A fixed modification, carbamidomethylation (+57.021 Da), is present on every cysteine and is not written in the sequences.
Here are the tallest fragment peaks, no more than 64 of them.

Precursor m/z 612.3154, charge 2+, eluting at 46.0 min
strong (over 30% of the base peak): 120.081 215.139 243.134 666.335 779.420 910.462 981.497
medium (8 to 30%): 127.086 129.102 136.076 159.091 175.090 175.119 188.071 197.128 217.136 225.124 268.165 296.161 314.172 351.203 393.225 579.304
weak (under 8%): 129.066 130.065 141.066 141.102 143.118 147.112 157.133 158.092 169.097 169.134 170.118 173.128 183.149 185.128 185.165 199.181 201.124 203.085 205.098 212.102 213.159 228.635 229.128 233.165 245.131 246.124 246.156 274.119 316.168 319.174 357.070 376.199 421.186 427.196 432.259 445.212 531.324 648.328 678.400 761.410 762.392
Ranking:
1) ELAMLSWFAR, 65%
2) ELAMISWFAR, 30%
Peak annotations for the first candidate: imm. F at 120.081, int LA-CO at 157.133, y1-NH3 at 158.092, imm. W at 159.091, int LS-CO at 173.128, int AM-CO at 175.090, y1 at 175.119, int LA at 185.128, int LS at 201.124, int AM at 203.085, a2 at 215.139, int ML-CO at 217.136, b2-H2O at 225.124, y2-NH3 at 229.128, b2 at 243.134, int ML at 245.131, int SW-CO at 246.124, y2 at 246.156, int SW at 274.119, b3-H2O at 296.161, b3 at 314.172, int LAM at 316.168, y3-NH3 at 376.199, y3 at 393.225, int SWF at 421.186, b4-H2O at 427.196, b4 at 445.212, y4 at 579.304, y5-H2O at 648.328, y5 at 666.335, y6-H2O at 761.410, y6-NH3 at 762.392, y6 at 779.420, y7 at 910.462, y8 at 981.497

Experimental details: Cleaved with trypsin. Mass spectrometer: Q Exactive HF. Fragmentation method: HCD.